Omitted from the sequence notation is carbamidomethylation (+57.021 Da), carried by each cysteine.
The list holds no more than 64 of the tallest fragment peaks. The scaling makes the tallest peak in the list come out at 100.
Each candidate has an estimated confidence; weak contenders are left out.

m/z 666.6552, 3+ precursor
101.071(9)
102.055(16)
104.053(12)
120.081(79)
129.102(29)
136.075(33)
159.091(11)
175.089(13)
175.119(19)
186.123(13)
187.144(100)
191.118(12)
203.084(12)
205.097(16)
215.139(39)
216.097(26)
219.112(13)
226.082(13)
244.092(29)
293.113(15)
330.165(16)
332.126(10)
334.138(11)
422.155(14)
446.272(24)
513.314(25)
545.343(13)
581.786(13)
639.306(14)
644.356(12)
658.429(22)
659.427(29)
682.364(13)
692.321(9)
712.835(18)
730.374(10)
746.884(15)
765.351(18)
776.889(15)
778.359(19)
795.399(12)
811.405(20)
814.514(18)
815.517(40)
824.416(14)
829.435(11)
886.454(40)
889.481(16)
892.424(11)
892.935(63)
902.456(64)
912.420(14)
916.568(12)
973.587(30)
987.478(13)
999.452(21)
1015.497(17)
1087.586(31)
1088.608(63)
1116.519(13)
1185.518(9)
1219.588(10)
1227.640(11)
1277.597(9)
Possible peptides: {"ITDIMFDGTDEDLRQTK": "90%"}
Mods: none
Elemental formula: C84H136N22O32S
Monoisotopic mass: 1996.9412 Da
Precursor mass error: +1.3 ppm
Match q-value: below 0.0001
Measured neutral mass: 1996.944 Da
Residues the ladder does not order: I1-T2, G8-D10, E11-K17
Ion assignments: 187.144 a2; 120.081 F immonium; 215.139 b2; 129.102 y1-H2O; 778.359 y13^2+; 712.835 y12^2+; 102.055 E immonium; 330.165 b3; 889.481 y7; 639.306 y11^2+; 987.478 y8-NH3; 581.786 y10^2+; 104.053 M immonium; 892.424 y15^2+; 101.071 Q immonium; 1277.597 y11
Likely also present: FGESFDEAQFR/2 at m/z 666.80, with 175.119 y1; 205.097 b2; 334.138 b3; 765.351 y6; 912.420 y7; 999.452 y8; 1185.518 y10

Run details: Protease used: trypsin. The spectra come from Orbitrap Exploris 480, and fragmentation was by HCD.